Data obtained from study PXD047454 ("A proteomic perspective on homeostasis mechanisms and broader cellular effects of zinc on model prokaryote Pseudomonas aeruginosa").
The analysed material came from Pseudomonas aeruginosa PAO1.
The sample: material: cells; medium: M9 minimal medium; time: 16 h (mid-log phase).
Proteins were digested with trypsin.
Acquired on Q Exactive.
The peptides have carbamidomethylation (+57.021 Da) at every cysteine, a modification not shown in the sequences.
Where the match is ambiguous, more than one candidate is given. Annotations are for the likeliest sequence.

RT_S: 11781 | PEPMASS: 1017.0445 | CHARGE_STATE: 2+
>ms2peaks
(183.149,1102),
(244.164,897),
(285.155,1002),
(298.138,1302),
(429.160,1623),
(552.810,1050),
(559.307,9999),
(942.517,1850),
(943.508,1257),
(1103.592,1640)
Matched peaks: 559.307 (y5), 942.517 (y9), 285.155 (int(IGN))
Top hit: LGYDSLDTLIGNVIPDSIK
Confidence: 60%
Lower-ranked matches: none in contention